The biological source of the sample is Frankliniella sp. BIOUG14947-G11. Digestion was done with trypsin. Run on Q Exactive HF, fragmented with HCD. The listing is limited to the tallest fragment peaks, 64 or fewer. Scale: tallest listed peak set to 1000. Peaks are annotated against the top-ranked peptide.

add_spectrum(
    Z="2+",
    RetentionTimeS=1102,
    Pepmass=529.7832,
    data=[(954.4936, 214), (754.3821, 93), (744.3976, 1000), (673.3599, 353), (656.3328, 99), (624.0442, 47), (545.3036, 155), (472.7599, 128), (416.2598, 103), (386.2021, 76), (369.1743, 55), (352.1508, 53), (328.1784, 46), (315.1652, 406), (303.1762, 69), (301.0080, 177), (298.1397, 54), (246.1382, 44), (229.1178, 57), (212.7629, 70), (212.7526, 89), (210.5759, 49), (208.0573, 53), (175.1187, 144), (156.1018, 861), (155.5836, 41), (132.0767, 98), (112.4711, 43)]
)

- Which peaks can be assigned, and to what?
  175.12 y1 +R; 303.18 y2 +Q; 416.26 y3 +L; 545.30 y4 +E; 673.36 y5 +Q; 744.40 y6 +A; 472.76 y7^2 +K[Lactyl]; 315.17 b2 +NK[Lactyl]; 386.20 b3 +A; 656.33 y5-NH3; 328.18 y5-H2O^2; 298.14 b2-NH3; 369.17 b3-NH3

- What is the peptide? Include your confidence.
  NK[Lactyl]AQELQR
Match confidence: 90%

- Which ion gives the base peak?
  m/z 744.3976 is identified as y6, representing the last 6 residues (AQELQR), charge 1+.